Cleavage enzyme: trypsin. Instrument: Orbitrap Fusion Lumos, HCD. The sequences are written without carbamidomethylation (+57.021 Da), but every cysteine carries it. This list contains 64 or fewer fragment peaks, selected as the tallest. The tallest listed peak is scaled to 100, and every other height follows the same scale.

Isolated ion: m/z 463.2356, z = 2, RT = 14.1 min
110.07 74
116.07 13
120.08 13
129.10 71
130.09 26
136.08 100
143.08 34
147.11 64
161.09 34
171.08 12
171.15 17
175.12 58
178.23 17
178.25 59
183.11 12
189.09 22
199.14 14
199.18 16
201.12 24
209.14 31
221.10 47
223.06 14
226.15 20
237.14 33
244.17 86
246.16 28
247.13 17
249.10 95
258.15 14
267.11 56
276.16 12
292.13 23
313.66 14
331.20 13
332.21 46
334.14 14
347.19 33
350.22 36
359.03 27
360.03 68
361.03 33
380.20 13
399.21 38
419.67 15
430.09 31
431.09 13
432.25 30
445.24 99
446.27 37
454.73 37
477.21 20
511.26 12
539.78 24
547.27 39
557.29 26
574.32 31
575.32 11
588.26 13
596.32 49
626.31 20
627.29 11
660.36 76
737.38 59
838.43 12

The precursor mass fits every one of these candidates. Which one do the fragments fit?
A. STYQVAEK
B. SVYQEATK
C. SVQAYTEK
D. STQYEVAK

Selected: A, STYQVAEK.

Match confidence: near certain, 99%
Annotated peaks:
| m/z | ion |
|---|---|
| 129.10 | y1-H2O+ |
| 130.09 | y1-NH3+ |
| 136.08 | imm. Y |
| 147.11 | y1+ |
| 161.09 | a2+ |
| 171.08 | b2-H2O+ |
| 189.09 | b2+ |
| 258.15 | y2-H2O+ |
| 276.16 | y2+ |
| 334.14 | b3-H2O+ |
| 347.19 | y3+ |
| 446.27 | y4+ |
| 557.29 | y5-NH3+ |
| 574.32 | y5+ |
| 737.38 | y6+ |
| 838.43 | y7+ |
Likely co-fragmented peptide: EHIDTSPK/2 at m/z 463.73, with y2+ 244.17, b2+ 267.11, y3+ 331.20, y4+ 432.25, y5+ 547.27, y6+ 660.36